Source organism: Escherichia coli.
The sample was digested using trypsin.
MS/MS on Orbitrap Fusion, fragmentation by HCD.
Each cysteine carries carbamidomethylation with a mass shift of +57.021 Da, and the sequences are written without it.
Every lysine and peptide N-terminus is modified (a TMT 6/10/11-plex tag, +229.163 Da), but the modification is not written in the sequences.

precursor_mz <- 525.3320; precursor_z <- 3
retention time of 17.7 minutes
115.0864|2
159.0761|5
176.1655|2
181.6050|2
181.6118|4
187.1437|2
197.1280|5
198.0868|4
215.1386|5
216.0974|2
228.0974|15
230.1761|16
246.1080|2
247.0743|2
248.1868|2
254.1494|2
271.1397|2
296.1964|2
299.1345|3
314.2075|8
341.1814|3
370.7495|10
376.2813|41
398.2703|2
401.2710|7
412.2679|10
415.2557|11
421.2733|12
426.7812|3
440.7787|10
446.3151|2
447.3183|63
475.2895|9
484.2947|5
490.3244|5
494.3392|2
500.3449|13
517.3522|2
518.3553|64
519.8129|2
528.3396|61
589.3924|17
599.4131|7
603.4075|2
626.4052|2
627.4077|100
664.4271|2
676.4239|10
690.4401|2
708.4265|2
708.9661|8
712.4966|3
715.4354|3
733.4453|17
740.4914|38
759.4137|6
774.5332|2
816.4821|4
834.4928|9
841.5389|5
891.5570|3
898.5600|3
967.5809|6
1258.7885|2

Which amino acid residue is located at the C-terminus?
K = lysine.

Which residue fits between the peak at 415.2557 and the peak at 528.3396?
The match is leucine or isoleucine (L/I): gap 113.0839, residue mass 113.0841.

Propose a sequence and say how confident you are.
AGGIVLTGSAAAK
Match probability: 99%
Runners-up: none close

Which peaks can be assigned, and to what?
y1: 376.2813
y2: 447.3183
y3: 518.3553
y4: 589.3924
y5: 676.4239
y6: 733.4453
y7: 834.4928
b3: 415.2557
b4: 528.3396
b5: 627.4077
b6: 740.4914
b7: 841.5389
b8: 898.5600
y3-H2O: 500.3449
y6-H2O: 715.4354
y7-H2O: 816.4821
b9-H2O: 967.5809
a5: 599.4131
a6: 712.4966
TG internal: 159.0761
LT-CO internal: 187.1437
LT-H2O internal: 197.1280
GSA-H2O internal: 198.0868
LT internal: 215.1386
GSA internal: 216.0974
TGS-H2O internal: 228.0974
TGS internal: 246.1080
VLT internal: 314.2075